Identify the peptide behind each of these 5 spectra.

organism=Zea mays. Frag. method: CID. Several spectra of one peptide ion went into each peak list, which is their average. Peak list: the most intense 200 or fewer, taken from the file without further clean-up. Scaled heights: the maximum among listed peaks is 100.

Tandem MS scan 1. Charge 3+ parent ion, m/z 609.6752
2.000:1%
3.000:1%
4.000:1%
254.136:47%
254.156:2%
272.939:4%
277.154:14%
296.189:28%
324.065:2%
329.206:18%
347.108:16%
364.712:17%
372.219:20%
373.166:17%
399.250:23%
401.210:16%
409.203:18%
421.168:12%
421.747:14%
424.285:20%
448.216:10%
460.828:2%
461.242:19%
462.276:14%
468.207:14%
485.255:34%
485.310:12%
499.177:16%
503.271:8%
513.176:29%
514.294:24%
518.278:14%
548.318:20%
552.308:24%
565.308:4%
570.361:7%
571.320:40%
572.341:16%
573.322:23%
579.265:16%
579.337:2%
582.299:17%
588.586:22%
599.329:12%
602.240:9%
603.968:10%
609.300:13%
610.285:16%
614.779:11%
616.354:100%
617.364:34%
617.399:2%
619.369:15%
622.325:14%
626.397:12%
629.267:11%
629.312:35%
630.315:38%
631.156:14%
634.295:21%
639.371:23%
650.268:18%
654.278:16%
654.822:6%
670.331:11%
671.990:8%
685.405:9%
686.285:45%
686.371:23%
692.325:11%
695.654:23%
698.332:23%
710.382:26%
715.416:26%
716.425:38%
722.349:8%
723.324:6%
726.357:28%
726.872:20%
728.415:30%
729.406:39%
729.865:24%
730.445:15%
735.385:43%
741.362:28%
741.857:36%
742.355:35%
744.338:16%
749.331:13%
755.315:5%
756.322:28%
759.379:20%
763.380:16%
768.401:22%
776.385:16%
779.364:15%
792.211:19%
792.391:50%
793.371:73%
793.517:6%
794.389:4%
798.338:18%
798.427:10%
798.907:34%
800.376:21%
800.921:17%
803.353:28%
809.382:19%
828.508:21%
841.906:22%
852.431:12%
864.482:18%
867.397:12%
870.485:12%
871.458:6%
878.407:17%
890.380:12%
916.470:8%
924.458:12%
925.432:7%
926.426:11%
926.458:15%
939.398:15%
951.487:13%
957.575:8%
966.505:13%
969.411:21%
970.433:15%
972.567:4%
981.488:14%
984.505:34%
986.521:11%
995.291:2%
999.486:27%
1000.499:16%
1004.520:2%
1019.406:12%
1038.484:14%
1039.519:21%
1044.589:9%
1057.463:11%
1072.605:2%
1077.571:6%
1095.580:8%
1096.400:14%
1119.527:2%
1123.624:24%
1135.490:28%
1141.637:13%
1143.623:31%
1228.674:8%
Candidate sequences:
1. LLLSGDSPSELVLEQVK | probable
Annotation: 503.271 y4, 616.354 y5, 715.416 y6, 828.508 y7, 957.575 y8, 1044.589 y9, 1141.637 y10, 571.320 y10++, 1228.674 y11, 800.921 y15++, 599.329 b6, 686.371 b7, 999.486 b10, 485.255 y4-H2O, 514.294 y9-NH3++, 1123.624 y10-H2O, 692.325 y13-NH3++, 735.385 y14-H2O++, 792.391 y15-NH3++, 852.431 b9-H2O, 981.488 b10-H2O, 603.968 parent-NH3+++, 373.166 internal-LSGD, 639.371 internal-PSELVL, 617.364 y5 isotope, 1000.499 b10 isotope

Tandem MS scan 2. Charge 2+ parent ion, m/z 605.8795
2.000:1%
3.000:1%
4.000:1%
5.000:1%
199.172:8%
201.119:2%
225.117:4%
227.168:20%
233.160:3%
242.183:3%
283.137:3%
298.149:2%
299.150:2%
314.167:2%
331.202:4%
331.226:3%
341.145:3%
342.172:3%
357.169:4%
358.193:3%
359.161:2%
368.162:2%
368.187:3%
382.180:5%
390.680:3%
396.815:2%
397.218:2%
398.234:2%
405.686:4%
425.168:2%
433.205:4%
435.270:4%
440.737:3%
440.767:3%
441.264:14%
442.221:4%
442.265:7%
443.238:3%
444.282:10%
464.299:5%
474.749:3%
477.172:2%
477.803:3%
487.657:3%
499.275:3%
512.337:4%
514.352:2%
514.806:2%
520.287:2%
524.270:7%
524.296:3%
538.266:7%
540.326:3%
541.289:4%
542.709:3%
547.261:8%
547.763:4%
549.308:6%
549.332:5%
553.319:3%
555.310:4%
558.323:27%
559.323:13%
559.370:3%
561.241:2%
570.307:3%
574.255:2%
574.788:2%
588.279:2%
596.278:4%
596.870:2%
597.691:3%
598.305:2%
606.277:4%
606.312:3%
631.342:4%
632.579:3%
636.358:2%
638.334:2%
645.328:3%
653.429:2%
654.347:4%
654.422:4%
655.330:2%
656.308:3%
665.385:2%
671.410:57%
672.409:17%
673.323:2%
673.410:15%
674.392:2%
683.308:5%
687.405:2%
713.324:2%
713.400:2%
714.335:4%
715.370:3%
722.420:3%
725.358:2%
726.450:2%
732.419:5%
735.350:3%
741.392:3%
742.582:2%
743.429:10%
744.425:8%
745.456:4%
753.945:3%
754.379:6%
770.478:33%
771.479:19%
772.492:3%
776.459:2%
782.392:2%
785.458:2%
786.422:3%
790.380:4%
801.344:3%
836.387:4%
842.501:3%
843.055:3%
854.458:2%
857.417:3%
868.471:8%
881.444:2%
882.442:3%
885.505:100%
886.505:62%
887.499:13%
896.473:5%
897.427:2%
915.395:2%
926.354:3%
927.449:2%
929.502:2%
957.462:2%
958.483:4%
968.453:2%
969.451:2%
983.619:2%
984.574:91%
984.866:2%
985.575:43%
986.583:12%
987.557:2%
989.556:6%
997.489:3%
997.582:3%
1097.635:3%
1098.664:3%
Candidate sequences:
1. LLVDVLNIGVR | confident
Annotation: 331.202 y3, 444.282 y4, 558.323 y5, 671.410 y6, 770.478 y7, 885.505 y8, 443.238 y8++, 984.574 y9, 1097.635 y10, 549.332 y10++, 227.168 b2, 441.264 b4, 540.326 b5, 653.429 b6, 314.167 y3-NH3, 541.289 y5-NH3, 868.471 y8-NH3, 199.172 a2, 512.337 a5, 596.870 parent-H2O++, 398.234 internal-LNIG, 442.221 internal-DVLN, 442.265 b4 isotope, 559.323 y5 isotope, 672.409 y6 isotope, 771.479 y7 isotope, 772.492 y7 2nd isotope, 886.505 y8 isotope, 887.499 y8 2nd isotope, 985.575 y9 isotope, 986.583 y9 2nd isotope

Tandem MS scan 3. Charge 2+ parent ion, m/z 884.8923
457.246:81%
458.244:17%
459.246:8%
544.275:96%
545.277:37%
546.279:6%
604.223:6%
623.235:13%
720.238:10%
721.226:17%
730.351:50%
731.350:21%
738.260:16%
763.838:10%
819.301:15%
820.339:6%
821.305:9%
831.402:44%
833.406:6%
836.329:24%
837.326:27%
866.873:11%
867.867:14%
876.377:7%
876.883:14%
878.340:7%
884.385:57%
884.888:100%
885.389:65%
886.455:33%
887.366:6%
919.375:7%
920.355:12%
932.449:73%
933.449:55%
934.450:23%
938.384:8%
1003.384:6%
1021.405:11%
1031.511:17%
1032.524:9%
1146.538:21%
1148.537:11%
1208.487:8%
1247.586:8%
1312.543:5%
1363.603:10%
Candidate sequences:
1. N(deam)QYDTDVTTWSPQGR | probable
2. NQ(deam)YDTDVTTWSPQGR | unlikely
Positional isomers that this scan does not fully resolve.
Annotation (first sequence): 457.246 y4, 544.275 y5, 730.351 y6, 831.402 y7, 932.449 y8, 1031.511 y9, 1146.538 y10, 1247.586 y11, 623.235 b5, 738.260 b6, 837.326 b7, 938.384 b8, 1312.543 b11, 720.238 b6-H2O, 721.226 b6-NH3, 819.301 b7-H2O, 920.355 b8-H2O, 1021.405 b9-H2O, 1208.487 b10-NH3, 876.377 parent-NH3++, 884.888 parent++, 458.244 y4 isotope, 459.246 y4 2nd isotope, 545.277 y5 isotope, 546.279 y5 2nd isotope, 731.350 y6 isotope, 876.883 parent-NH3++ isotope, 885.389 parent++ isotope, 933.449 y8 isotope, 934.450 y8 2nd isotope, 1032.524 y9 isotope

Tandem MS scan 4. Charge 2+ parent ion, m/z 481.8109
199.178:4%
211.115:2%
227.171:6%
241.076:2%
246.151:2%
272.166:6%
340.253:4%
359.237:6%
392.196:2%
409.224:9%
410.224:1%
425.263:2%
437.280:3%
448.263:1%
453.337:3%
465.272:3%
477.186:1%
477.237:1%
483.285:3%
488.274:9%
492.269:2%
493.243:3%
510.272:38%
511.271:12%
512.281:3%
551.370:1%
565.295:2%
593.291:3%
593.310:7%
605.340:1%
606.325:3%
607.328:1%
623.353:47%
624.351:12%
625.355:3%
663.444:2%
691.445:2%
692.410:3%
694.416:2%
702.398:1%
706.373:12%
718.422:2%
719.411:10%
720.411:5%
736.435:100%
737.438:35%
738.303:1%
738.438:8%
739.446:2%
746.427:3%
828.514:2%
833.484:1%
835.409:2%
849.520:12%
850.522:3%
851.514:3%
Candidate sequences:
1. LILITHPR | confident
Annotation: 272.166 y2, 409.224 y3, 510.272 y4, 623.353 y5, 736.435 y6, 849.520 y7, 425.263 y7++, 227.171 b2, 340.253 b3, 453.337 b4, 691.445 b6, 392.196 y3-NH3, 493.243 y4-NH3, 605.340 y5-H2O, 606.325 y5-NH3, 718.422 y6-H2O, 719.411 y6-NH3, 199.178 a2, 663.444 a6, 465.272 internal-LITH, 410.224 y3 isotope, 511.271 y4 isotope, 512.281 y4 2nd isotope, 607.328 y5-NH3 isotope, 624.351 y5 isotope, 625.355 y5 2nd isotope, 720.411 y6-NH3 isotope, 737.438 y6 isotope, 738.438 y6 2nd isotope, 739.446 y6 3rd isotope, 850.522 y7 isotope, 851.514 y7 2nd isotope

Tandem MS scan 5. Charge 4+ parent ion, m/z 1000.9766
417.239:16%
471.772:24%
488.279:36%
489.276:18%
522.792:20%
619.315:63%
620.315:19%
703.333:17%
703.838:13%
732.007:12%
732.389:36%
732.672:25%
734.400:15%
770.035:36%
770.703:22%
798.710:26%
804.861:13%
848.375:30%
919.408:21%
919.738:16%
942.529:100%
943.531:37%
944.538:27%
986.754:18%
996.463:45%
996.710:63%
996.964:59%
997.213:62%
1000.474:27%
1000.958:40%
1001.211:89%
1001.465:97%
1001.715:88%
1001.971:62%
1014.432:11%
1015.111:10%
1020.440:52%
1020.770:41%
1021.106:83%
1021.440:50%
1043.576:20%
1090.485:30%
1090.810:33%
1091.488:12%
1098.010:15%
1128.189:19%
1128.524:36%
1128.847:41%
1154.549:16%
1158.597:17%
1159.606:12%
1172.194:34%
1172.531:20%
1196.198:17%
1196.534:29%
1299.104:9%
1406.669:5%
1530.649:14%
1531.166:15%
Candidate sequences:
1. PLSHYFIYTGHNSYLTGNQLSSDC(cam)SDTPIIMALER | probable
Annotation: 417.239 y3, 488.279 y4, 619.315 y5, 732.389 y6, 942.529 y8, 471.772 y8++, 1043.576 y9, 1158.597 y10, 703.333 y12++, 732.007 b19+++, 798.710 b21+++, 919.408 b24+++, 986.754 b26+++, 1020.440 b27+++, 1090.485 b29+++, 1128.189 b30+++, 996.463 parent-H2O++++, 996.710 parent-NH3++++, 1000.958 parent++++, 489.276 y4 isotope, 620.315 y5 isotope, 703.838 y12++ isotope, 919.738 b24+++ isotope, 943.531 y8 isotope, 944.538 y8 2nd isotope, 996.964 parent-NH3++++ isotope, 997.213 parent-NH3++++ 2nd isotope, 1001.211 parent++++ isotope, 1001.465 parent++++ 2nd isotope, 1001.715 parent++++ 3rd isotope, 1020.770 b27+++ isotope, 1021.106 b27+++ 2nd isotope, 1021.440 b27+++ 3rd isotope, 1090.810 b29+++ isotope, 1128.524 b30+++ isotope, 1128.847 b30+++ 2nd isotope, 1159.606 y10 isotope